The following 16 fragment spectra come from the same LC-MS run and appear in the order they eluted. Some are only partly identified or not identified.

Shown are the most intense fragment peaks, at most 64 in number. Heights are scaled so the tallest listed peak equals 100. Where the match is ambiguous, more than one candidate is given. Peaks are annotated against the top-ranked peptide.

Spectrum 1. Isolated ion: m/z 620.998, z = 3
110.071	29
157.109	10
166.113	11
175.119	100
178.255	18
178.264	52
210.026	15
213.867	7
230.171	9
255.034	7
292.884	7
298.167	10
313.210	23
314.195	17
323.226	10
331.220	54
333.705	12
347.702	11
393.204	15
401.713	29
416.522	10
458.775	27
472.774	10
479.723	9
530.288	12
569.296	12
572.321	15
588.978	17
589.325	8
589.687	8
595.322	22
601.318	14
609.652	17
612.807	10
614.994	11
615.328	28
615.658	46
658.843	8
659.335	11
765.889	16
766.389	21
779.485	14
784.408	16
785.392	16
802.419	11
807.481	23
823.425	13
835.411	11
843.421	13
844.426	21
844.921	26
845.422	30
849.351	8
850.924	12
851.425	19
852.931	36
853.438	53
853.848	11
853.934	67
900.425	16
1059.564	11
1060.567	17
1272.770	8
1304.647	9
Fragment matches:
m/z 175.119: y1 +R
m/z 331.220: y2 +R
m/z 166.113: y2++
m/z 802.419: y6
m/z 401.713: y6++
m/z 595.322: b2 +[TMTpro]-H[Oxidation]H
m/z 298.167: b2++
m/z 347.702: b3++ +V
m/z 807.481: b4 +L
m/z 472.774: b5++ +H
m/z 1059.564: b6 +D
m/z 530.288: b6++
m/z 658.843: b8++ +QE
m/z 765.889: b10++ +VD
m/z 157.109: y1-H2O
m/z 313.210: y2-H2O
m/z 314.195: y2-NH3
m/z 784.408: y6-H2O
m/z 785.392: y6-NH3
m/z 393.204: y6-NH3++
m/z 900.425: y7-NH3
m/z 779.485: a4
m/z 614.994: parent-H2O+++
m/z 615.328: parent-NH3+++
m/z 110.071: imm(H)
m/z 615.658: parent-NH3+++ isotope
m/z 766.389: b10++ isotope
Best hit: [TMTpro]-H[Oxidation]HVLHDQEVDRR
How sure: toss-up
Close rivals: [TMTpro]-HH[Oxidation]VLHDQEVDRR (long shot)
These differ only in where the modification sits.

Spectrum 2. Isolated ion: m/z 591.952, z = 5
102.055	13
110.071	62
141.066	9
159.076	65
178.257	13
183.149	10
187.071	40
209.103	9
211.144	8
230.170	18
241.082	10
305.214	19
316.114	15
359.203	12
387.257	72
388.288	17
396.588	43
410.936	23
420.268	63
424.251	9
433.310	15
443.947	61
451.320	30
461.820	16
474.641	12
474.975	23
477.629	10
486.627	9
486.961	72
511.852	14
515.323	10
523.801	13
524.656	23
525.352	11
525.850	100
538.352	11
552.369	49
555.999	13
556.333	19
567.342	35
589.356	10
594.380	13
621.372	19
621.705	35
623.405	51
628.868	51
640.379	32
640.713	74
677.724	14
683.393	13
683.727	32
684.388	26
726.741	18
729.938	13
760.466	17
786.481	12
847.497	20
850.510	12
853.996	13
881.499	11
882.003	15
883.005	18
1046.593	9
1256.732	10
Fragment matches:
m/z 451.320: y1 +K[TMTpro]
m/z 552.369: y2 +T
m/z 623.405: y3 +A
m/z 760.466: y4 +H
m/z 847.497: y5 +S
m/z 424.251: y5++
m/z 1046.593: y7 +AQ
m/z 523.801: y7++
m/z 1256.732: y9 +PL
m/z 628.868: y9++
m/z 433.310: b1 +[TMTpro]-K
m/z 461.820: b3++ +K[TMTpro]G
m/z 525.850: b4++ +Q
m/z 594.380: b5++ +H
m/z 396.588: b5+++
m/z 420.268: b6+++ +A
m/z 443.947: b7+++ +A
m/z 729.938: b8++ +E
m/z 486.961: b8+++
m/z 786.481: b9++ +I
m/z 524.656: b9+++
m/z 850.510: b10++ +Q
m/z 567.342: b10+++
m/z 684.388: y10-NH3++
m/z 183.149: int. PL-CO
m/z 209.103: int. HA
m/z 211.144: int. PL
m/z 102.055: imm(E)
m/z 110.071: imm(H)
m/z 305.214: tag ion
Best hit: [TMTpro]-KK[TMTpro]GQHAAEIQPLAQSHATK[TMTpro]
How sure: very likely
Close rivals: K[TMTpro]K[TMTpro]GQHAAEIQPLAQSHATK[TMTpro] (long shot)
These differ only in where the modification sits.
Protein match: Myoglobin (Mb, P04247); Organism: Mus musculus

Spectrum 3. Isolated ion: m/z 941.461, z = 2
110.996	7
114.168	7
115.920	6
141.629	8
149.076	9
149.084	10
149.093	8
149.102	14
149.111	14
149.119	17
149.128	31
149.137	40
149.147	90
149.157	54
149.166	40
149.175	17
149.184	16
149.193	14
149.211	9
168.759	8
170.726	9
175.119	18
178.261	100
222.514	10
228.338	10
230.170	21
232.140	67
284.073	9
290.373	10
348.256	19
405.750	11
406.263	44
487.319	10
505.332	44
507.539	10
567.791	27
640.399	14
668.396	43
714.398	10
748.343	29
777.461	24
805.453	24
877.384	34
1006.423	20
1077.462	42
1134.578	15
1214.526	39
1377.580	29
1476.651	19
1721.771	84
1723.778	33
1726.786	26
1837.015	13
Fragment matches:
m/z 175.119: y1 +R
m/z 232.140: y2 +G
m/z 748.343: y6
m/z 877.384: y7 +E
m/z 1006.423: y8 +E
m/z 1077.462: y9 +A
m/z 1214.526: y10 +H
m/z 1377.580: y11 +Y
m/z 1476.651: y12 +V
m/z 406.263: b1 +[TMTpro]-T
m/z 505.332: b2 +V
m/z 668.396: b3 +Y
m/z 805.453: b4 +H
m/z 1134.578: b7 +AEE
m/z 567.791: b7++
m/z 487.319: b2-H2O
m/z 640.399: a3
m/z 777.461: a4
Best hit: [TMTpro]-TVYHAEEIQC[Carbamidomethyl]N[Deamidated]GR
How sure: near certain
Protein match: Cysteine and glycine-rich protein 3 (Csrp3, P50462); Organism: Mus musculus

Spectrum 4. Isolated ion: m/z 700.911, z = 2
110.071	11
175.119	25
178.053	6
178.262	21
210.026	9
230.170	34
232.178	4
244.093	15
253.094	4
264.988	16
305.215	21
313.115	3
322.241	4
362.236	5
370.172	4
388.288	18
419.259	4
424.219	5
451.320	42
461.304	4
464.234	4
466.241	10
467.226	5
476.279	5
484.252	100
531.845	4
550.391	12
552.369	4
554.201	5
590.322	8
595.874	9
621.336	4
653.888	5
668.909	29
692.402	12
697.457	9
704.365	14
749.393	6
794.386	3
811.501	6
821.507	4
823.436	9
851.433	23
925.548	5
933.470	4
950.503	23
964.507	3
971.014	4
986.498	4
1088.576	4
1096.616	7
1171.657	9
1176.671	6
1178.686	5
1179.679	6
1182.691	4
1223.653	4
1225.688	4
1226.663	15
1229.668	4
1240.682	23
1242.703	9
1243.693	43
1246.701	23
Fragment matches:
m/z 451.320: y1 +K[TMTpro]
m/z 550.391: y2 +V
m/z 697.457: y3 +F
m/z 811.501: y4 +N
m/z 925.548: y5 +N
m/z 362.236: b1 +[TMTpro]-G
m/z 476.279: b2 +N
m/z 590.322: b3 +N
m/z 704.365: b4 +N
m/z 851.433: b5 +F
m/z 950.503: b6 +V
m/z 933.470: b6-NH3
m/z 823.436: a5
m/z 692.402: parent-NH3++
m/z 305.215: tag ion
Best hit: [TMTpro]-GNNNFVK[TMTpro]
How sure: near certain
Protein match: Glycerol kinase (Gk, Q64516); Organism: Mus musculus

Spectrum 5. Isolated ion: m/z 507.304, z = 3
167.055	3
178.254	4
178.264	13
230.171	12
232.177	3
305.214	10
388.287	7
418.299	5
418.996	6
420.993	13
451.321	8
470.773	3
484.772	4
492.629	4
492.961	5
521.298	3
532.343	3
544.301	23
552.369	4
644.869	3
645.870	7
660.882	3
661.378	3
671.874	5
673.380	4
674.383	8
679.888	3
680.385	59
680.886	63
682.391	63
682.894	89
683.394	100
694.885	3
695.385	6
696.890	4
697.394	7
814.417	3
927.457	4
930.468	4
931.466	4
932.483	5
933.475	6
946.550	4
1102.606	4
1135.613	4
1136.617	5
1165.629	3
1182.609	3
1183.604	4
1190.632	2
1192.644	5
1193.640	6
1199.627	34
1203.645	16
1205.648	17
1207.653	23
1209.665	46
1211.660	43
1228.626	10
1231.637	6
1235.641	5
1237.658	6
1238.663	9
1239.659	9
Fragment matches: -
Best hit: unknown

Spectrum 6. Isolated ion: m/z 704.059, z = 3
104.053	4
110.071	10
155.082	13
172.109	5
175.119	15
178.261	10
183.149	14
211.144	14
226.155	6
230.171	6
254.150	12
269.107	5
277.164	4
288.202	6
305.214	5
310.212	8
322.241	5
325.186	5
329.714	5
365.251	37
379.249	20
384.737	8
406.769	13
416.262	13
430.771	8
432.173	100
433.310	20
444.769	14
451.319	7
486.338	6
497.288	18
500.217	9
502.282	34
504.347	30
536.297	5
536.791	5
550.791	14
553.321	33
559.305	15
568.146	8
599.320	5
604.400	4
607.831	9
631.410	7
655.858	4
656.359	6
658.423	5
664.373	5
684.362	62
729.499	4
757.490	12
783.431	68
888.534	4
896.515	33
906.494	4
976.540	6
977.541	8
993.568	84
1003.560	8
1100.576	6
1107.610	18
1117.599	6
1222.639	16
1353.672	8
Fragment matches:
m/z 175.119: y1 +R
m/z 288.202: y2 +L
m/z 416.262: y3 +Q
m/z 553.321: y4 +H
m/z 277.164: y4++
m/z 684.362: y5 +M
m/z 783.431: y6 +V
m/z 896.515: y7 +L
m/z 993.568: y8 +P
m/z 497.288: y8++
m/z 1107.610: y9 +N
m/z 1222.639: y10 +D
m/z 1353.672: y11 +M
m/z 433.310: b1 +[TMTpro]-K
m/z 504.347: b2 +A
m/z 658.423: b4 +PG
m/z 329.714: b4++
m/z 757.490: b5 +V
m/z 379.249: b5++
m/z 888.534: b6 +M
m/z 444.769: b6++
m/z 1003.560: b7 +D
m/z 502.282: b7++
m/z 1117.599: b8 +N
m/z 559.305: b8++
m/z 607.831: b9++ +P
m/z 664.373: b10++ +L
m/z 536.297: y4-NH3
m/z 976.540: y8-NH3
m/z 486.338: b2-H2O
m/z 1100.576: b8-NH3
m/z 550.791: b8-NH3++
m/z 599.320: b9-NH3++
m/z 655.858: b10-NH3++
m/z 729.499: a5
m/z 155.082: int. PG
m/z 183.149: int. PL-CO
m/z 211.144: int. PL
m/z 254.150: int. PGV
m/z 269.107: int. MH
m/z 310.212: int. PLV
m/z 325.186: int. NPL
m/z 500.217: int. PGVMD
m/z 104.053: imm(M)
m/z 110.071: imm(H)
m/z 305.214: tag ion
m/z 656.359: b10-NH3++ isotope
Best hit: [TMTpro]-KAPGVMDNPLVMHQLR
How sure: near certain
Protein match: Myosin-6 (Myh6, Q02566); Organism: Mus musculus

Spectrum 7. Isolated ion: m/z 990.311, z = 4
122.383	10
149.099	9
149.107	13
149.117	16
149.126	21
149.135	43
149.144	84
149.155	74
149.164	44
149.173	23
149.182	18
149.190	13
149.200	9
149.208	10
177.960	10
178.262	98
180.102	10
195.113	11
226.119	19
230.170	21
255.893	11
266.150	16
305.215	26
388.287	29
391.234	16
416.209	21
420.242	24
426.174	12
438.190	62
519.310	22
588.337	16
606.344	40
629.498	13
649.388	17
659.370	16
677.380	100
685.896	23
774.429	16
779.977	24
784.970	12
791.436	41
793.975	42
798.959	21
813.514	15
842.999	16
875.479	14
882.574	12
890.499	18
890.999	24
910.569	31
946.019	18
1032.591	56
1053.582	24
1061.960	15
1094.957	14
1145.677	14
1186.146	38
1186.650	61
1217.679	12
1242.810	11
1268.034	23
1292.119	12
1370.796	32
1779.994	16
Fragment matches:
m/z 1032.591: y6
m/z 1145.677: y7 +I
m/z 1370.796: y9 +PQ
m/z 685.896: y9++
m/z 1779.994: y13
m/z 890.499: y13++
m/z 1053.582: y16++ +PTQ
m/z 1186.146: y19++ +PPA
m/z 420.242: b1 +[TMTpro]-D
m/z 519.310: b2 +V
m/z 606.344: b3 +S
m/z 677.380: b4 +A
m/z 774.429: b5 +P
m/z 793.975: b10++
m/z 946.019: y14-NH3++
m/z 588.337: b3-H2O
m/z 659.370: b4-H2O
m/z 784.970: b10-H2O++
m/z 649.388: a4
m/z 266.150: int. APP
m/z 391.234: int. PPPV
m/z 813.514: int. PPVSK[TMTpro]
m/z 910.569: int. PPPVSK[TMTpro]
m/z 305.215: tag ion
m/z 890.999: y13++ isotope
m/z 1186.650: y19++ isotope
Best hit: [TMTpro]-DVSAPPPVSK[TMTpro]PPAPTQPSPQPQIPC[Carbamidomethyl]PARK[TMTpro] as its M+1 isotope
How sure: very likely
Protein match: Pyruvate dehydrogenase protein X component, mitochondrial (Pdhx, Q8BKZ9); Organism: Mus musculus

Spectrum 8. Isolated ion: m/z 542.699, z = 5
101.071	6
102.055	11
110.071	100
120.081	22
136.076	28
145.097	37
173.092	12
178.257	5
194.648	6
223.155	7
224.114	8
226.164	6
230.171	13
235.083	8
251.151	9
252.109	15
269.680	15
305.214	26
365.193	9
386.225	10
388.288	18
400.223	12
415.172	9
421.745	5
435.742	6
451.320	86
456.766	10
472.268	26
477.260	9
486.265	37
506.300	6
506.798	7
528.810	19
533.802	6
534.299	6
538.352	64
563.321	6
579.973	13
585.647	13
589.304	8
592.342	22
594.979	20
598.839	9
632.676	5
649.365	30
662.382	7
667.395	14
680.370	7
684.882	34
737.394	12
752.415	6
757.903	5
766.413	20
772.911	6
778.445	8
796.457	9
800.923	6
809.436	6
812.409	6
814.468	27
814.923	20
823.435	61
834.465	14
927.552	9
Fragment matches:
m/z 451.320: y1 +K[TMTpro]
m/z 226.164: y1++
m/z 538.352: y2 +S
m/z 269.680: y2++
m/z 667.395: y3 +E
m/z 814.468: y4 +F
m/z 927.552: y5 +L
m/z 173.092: b2 +TA
m/z 834.465: b5 +NK[TMTpro]D
m/z 486.265: b6++ +H
m/z 592.342: b8++ +LV
m/z 649.365: b9++ +N
m/z 684.882: b10++ +A
m/z 766.413: b11++ +Y
m/z 823.435: b12++ +N
m/z 594.979: b13+++ +H
m/z 632.676: b14+++ +L
m/z 796.457: y4-H2O
m/z 477.260: b6-H2O++
m/z 533.802: b7-H2O++
m/z 534.299: b7-NH3++
m/z 757.903: b11-NH3++
m/z 814.923: b12-NH3++
m/z 145.097: a2
m/z 223.155: int. HL-CO
m/z 224.114: int. NH-CO
m/z 251.151: int. HL
m/z 252.109: int. NH
m/z 365.193: int. NHL
m/z 415.172: int. YNH
m/z 662.382: int. NK[TMTpro]D
m/z 102.055: imm(E)
m/z 110.071: imm(H)
m/z 120.081: imm(F)
m/z 136.076: imm(Y)
m/z 305.214: tag ion
Best hit: TANK[TMTpro]DHLVNAYNHLFESK[TMTpro]
How sure: near certain
Protein match: Peptidyl-prolyl cis-trans isomerase FKBP3 (Fkbp3, Q62446); Organism: Mus musculus

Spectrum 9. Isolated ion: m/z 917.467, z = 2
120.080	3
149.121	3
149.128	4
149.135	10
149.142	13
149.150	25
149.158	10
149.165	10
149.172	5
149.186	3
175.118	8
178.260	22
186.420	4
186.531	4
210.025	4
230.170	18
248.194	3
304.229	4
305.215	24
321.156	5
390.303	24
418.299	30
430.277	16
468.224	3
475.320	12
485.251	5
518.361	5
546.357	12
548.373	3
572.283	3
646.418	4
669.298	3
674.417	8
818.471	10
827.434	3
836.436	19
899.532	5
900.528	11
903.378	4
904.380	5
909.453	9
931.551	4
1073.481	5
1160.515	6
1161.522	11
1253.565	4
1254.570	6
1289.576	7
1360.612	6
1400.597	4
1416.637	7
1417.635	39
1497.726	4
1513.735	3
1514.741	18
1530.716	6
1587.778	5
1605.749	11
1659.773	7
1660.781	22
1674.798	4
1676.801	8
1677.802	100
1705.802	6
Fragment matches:
m/z 485.251: y3 +FRY
m/z 572.283: y4 +S
m/z 903.378: y7 +GC[Carbamidomethyl]N
m/z 1073.481: y9 +GL
m/z 1160.515: y10 +S
m/z 1416.637: y13 +GAQ
m/z 418.299: b1 +[TMTpro]-I
m/z 475.320: b2 +G
m/z 546.357: b3 +A
m/z 674.417: b4 +Q
m/z 818.471: b6 +SG
m/z 931.551: b7 +L
m/z 321.156: y2-NH3
m/z 468.224: y3-NH3
m/z 669.298: y5-NH3
m/z 390.303: a1
m/z 518.361: a3
m/z 646.418: a4
m/z 120.080: imm(F)
m/z 305.215: tag ion
Best hit: [TMTpro]-IGAQSGLGC[Carbamidomethyl]NSFRY
How sure: near certain
Protein match: Natriuretic peptides A (Nppa, P05125); Organism: Mus musculus

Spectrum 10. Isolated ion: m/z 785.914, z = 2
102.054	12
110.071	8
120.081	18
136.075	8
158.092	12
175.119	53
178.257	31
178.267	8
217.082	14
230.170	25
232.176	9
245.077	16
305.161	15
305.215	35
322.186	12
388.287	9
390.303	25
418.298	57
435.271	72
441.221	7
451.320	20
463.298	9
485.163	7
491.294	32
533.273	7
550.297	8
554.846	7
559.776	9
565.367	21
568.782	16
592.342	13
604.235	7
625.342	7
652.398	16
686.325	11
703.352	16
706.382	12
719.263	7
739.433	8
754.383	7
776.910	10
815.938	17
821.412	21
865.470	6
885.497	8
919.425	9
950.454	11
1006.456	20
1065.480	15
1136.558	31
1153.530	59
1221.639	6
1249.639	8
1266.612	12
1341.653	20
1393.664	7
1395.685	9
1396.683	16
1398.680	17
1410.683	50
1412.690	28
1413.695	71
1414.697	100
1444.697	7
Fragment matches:
m/z 175.119: y1 +R
m/z 322.186: y2 +F
m/z 435.271: y3 +I
m/z 550.297: y4 +D
m/z 703.352: y5 +H[Oxidation]
m/z 919.425: y7 +SE
m/z 1006.456: y8 +S
m/z 1153.530: y9 +F
m/z 418.298: b1 +[TMTpro]-I
m/z 565.367: b2 +F
m/z 652.398: b3 +S
m/z 739.433: b4 +S
m/z 1136.558: b7 +EH[Oxidation]D
m/z 568.782: b7++
m/z 1249.639: b8 +I
m/z 158.092: y1-NH3
m/z 305.161: y2-NH3
m/z 533.273: y4-NH3
m/z 686.325: y5-NH3
m/z 559.776: b7-H2O++
m/z 390.303: a1
m/z 1221.639: a8
m/z 776.910: parent-H2O++
m/z 217.082: int. SE
m/z 485.163: int. SEH[Oxidation]D
m/z 102.054: imm(E)
m/z 110.071: imm(H)
m/z 120.081: imm(F)
m/z 305.215: tag ion
Best hit: [TMTpro]-IFSSEH[Oxidation]DIFR
How sure: very likely
Protein match: Long-chain specific acyl-CoA dehydrogenase, mitochondrial (Acadl, P51174); Organism: Mus musculus

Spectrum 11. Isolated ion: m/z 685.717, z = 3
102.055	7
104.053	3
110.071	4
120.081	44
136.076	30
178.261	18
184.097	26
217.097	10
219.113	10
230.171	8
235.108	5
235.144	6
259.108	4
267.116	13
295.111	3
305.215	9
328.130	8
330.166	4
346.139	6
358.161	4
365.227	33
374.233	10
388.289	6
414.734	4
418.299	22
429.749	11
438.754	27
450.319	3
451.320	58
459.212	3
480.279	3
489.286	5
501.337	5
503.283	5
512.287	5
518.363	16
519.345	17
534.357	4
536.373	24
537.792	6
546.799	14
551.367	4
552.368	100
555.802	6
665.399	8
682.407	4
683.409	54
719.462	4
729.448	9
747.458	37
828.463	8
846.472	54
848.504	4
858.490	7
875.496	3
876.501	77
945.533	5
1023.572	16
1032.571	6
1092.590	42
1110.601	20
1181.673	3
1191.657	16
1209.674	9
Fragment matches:
m/z 451.320: y1 +K[TMTpro]
m/z 552.368: y2 +T
m/z 683.409: y3 +M
m/z 846.472: y4 +Y
m/z 945.533: y5 +V
m/z 1032.571: y6 +S
m/z 418.299: b1 +[TMTpro]-L
m/z 519.345: b2 +T
m/z 747.458: b3 +K[Succinyl]
m/z 374.233: b3++
m/z 876.501: b4 +E
m/z 438.754: b4++
m/z 1023.572: b5 +F
m/z 512.287: b5++
m/z 1110.601: b6 +S
m/z 555.802: b6++
m/z 1209.674: b7 +V
m/z 534.357: y2-H2O
m/z 665.399: y3-H2O
m/z 828.463: y4-H2O
m/z 414.734: y4-H2O++
m/z 501.337: b2-H2O
m/z 729.448: b3-H2O
m/z 365.227: b3-H2O++
m/z 858.490: b4-H2O
m/z 429.749: b4-H2O++
m/z 503.283: b5-H2O++
m/z 1092.590: b6-H2O
m/z 546.799: b6-H2O++
m/z 1191.657: b7-H2O
m/z 719.462: a3
m/z 848.504: a4
m/z 1181.673: a7
m/z 217.097: int. FS-H2O
m/z 235.108: int. FS
m/z 267.116: int. YM-CO
m/z 295.111: int. YM
m/z 330.166: int. TK[Succinyl]
m/z 358.161: int. K[Succinyl]E
m/z 459.212: int. TK[Succinyl]E
m/z 102.055: imm(E)
m/z 104.053: imm(M)
m/z 120.081: imm(F)
m/z 136.076: imm(Y)
m/z 305.215: tag ion
Best hit: [TMTpro]-LTK[Succinyl]EFSVYMTK[TMTpro]
How sure: very likely
Protein match: Aspartate aminotransferase, mitochondrial (Got2, P05202); Organism: Mus musculus

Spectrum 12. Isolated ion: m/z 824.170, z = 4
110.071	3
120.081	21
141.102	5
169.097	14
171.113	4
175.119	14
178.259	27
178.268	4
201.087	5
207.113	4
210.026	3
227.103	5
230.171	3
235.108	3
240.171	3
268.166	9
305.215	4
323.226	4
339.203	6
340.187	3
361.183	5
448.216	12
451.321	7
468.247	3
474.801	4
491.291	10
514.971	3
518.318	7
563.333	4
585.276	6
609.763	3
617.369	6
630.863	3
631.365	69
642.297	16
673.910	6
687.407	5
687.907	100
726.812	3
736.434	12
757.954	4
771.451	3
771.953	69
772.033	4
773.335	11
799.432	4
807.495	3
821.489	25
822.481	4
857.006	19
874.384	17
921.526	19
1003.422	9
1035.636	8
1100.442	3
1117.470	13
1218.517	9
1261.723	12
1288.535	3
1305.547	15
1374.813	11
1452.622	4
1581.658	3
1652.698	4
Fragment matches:
m/z 175.119: y1 +R
m/z 361.183: y3 +AD
m/z 448.216: y4 +S
m/z 585.276: y5 +H
m/z 642.297: y6 +G
m/z 773.335: y7 +M
m/z 874.384: y8 +T
m/z 1003.422: y9 +E
m/z 1117.470: y10 +N
m/z 1218.517: y11 +T
m/z 609.763: y11++
m/z 1305.547: y12 +S
m/z 1452.622: y13 +F
m/z 726.812: y13++
m/z 1581.658: y14 +E
m/z 1652.698: y15 +A
m/z 474.801: b5++
m/z 1035.636: b6 +S
m/z 518.318: b6++
m/z 1261.723: b8 +PE
m/z 631.365: b8++
m/z 1374.813: b9 +L
m/z 687.907: b9++
m/z 736.434: b10++ +P
m/z 771.953: b11++ +A
m/z 821.489: b12++ +V
m/z 857.006: b13++ +A
m/z 921.526: b14++ +E
m/z 1100.442: y10-NH3
m/z 1288.535: y12-NH3
m/z 141.102: int. PA-CO
m/z 169.097: int. PA
m/z 171.113: int. AV
m/z 201.087: int. AE
m/z 207.113: int. FS-CO
m/z 227.103: int. PE
m/z 235.108: int. FS
m/z 268.166: int. PAV
m/z 339.203: int. PAVA
m/z 340.187: int. PEL
m/z 468.247: int. PAVAE
m/z 110.071: imm(H)
m/z 120.081: imm(F)
m/z 305.215: tag ion
Best hit: [TMTpro]-RLNFLSPELPAVAEFSTNETMGHSADR
How sure: near certain
Protein match: Trifunctional enzyme subunit beta, mitochondrial (Hadhb, Q99JY0); Organism: Mus musculus

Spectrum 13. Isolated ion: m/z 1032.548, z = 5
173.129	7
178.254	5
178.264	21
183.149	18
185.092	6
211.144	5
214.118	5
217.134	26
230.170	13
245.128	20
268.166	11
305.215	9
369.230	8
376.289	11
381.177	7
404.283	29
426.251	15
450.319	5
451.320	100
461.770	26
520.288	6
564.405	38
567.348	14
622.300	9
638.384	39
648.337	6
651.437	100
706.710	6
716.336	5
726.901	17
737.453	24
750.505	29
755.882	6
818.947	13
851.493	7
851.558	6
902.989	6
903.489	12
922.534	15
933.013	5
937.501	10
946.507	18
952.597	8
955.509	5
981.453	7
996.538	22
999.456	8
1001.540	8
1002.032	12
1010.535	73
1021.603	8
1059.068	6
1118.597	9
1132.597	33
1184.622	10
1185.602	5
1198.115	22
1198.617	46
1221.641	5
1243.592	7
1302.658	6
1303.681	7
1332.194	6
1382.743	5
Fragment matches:
m/z 451.320: y1 +K[TMTpro]
m/z 564.405: y2 +L
m/z 651.437: y3 +S
m/z 750.505: y4 +V
m/z 851.558: y5 +T
m/z 952.597: y6 +T
m/z 404.283: b1 +[TMTpro]-V
m/z 567.348: b2 +Y
m/z 638.384: b3 +A
m/z 737.453: b4 +V
m/z 851.493: b5 +N
m/z 922.534: b6 +A
m/z 1021.603: b7 +V
m/z 726.901: b11++
m/z 818.947: b13++ +PS
m/z 902.989: b15++ +PA
m/z 946.507: b16++ +S
m/z 1010.535: b17++ +Q
m/z 1059.068: b18++ +P
m/z 1132.597: b19++ +F
m/z 1198.115: b20++ +M
m/z 937.501: b16-H2O++
m/z 1001.540: b17-H2O++
m/z 376.289: a1
m/z 183.149: int. PI-CO
m/z 185.092: int. PS
m/z 211.144: int. PI
m/z 214.118: int. VN
m/z 217.134: int. PF-CO
m/z 245.128: int. PF
m/z 268.166: int. PIG
m/z 381.177: int. PPGE
m/z 520.288: int. PTHLA
m/z 305.215: tag ion
m/z 903.489: b15++ isotope
m/z 1002.032: b17-H2O++ isotope
m/z 1198.617: b20++ isotope
Best hit: [TMTpro]-VYAVNAVGMSRPSPASQPFMPIGPPGEPTHLAVEDVSDTTVSLK[TMTpro] as its M+1 isotope
How sure: very likely

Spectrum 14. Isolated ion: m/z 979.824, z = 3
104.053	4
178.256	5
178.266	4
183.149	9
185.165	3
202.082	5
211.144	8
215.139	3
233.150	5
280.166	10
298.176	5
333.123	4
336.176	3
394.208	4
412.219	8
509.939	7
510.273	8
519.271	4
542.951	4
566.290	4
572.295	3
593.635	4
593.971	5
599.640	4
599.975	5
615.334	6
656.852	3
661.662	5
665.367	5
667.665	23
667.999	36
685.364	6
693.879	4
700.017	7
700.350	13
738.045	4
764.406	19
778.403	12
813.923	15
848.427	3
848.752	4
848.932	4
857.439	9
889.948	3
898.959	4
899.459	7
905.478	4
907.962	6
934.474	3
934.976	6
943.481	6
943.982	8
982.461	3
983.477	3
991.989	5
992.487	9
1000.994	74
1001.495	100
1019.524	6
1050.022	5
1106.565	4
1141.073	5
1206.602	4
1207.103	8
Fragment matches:
m/z 905.478: y7
m/z 943.982: y16++
m/z 848.427: b12++
m/z 898.959: b13++ +T
m/z 934.474: b14++ +A
m/z 934.976: y16-H2O++
m/z 700.350: b3-H2O
m/z 889.948: b13-H2O++
m/z 104.053: imm(M)
m/z 848.932: b12++ isotope
m/z 899.459: b13++ isotope
Best hit: [TMTpro]-HEM[Oxidation]PPHIYAIADTAYRSMLQDR as its M+2 isotope
How sure: toss-up
Close rivals: [TMTpro]-H[Oxidation]EMPPHIYAIADTAYRSMLQDR as its M+2 isotope (long shot)
These differ only in where the modification sits.

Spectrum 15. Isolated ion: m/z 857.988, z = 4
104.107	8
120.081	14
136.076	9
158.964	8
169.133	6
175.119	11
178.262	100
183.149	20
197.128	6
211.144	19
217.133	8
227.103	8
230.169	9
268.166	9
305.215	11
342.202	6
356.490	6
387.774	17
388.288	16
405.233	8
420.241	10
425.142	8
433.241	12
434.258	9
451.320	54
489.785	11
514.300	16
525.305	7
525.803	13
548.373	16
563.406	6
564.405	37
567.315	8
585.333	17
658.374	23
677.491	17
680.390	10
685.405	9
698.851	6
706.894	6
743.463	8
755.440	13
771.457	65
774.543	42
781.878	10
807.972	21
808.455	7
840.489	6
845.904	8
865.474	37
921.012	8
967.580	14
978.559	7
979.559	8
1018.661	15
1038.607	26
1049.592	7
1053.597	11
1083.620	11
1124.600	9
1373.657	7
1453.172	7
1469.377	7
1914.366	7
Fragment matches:
m/z 451.320: y1 +K[TMTpro]
m/z 564.405: y2 +I
m/z 677.491: y3 +L
m/z 774.543: y4 +P
m/z 387.774: y4++
m/z 1018.661: y6 +PF
m/z 434.258: b1 +[TMTpro]-E
m/z 658.374: b3 +E[Dehydrated]I
m/z 771.457: b4 +I
m/z 967.580: b6 +PV
m/z 1038.607: b7 +A
m/z 1124.600: b15++
m/z 743.463: a4
m/z 268.166: int. PVA
m/z 120.081: imm(F)
m/z 136.076: imm(Y)
m/z 305.215: tag ion
Best hit: [TMTpro]-EE[Dehydrated]IIPVAPEYDK[TMTpro]SGEYPFPLIK[TMTpro]
How sure: very likely
Protein match: Medium-chain specific acyl-CoA dehydrogenase, mitochondrial (Acadm, P45952); Organism: Mus musculus

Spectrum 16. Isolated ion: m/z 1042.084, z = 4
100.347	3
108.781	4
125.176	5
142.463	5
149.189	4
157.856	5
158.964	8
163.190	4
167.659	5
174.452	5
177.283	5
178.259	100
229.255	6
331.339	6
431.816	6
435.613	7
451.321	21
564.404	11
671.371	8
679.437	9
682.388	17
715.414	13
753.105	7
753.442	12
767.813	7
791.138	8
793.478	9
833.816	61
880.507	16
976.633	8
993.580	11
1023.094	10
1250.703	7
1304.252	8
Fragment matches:
m/z 451.321: y1 +K[TMTpro]
m/z 564.404: y2 +L
m/z 679.437: y3 +D
m/z 793.478: y4 +N
m/z 880.507: y5 +S
m/z 993.580: y6 +L
m/z 671.371: b7++
m/z 1023.094: b11++
m/z 682.388: b11+++
m/z 715.414: b12+++ +V
m/z 753.105: b13+++ +I
m/z 833.816: b15+++ +IE
m/z 753.442: b13+++ isotope
Best hit: [TMTpro]-MSVGDK[TMTpro]DK[TMTpro]GVDVIIEMLANENLSNDLK[TMTpro] as its M+1 isotope
How sure: very likely
Protein match: Quinone oxidoreductase (Cryz, P47199); Organism: Mus musculus

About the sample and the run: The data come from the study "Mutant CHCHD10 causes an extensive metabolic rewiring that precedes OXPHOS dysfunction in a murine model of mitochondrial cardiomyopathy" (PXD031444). The biological material was derived from Mus musculus. Conditions of this sample: material: heart. The protease here was trypsin. The instrument in this experiment was Orbitrap Fusion Lumos; ions were fragmented by HCD.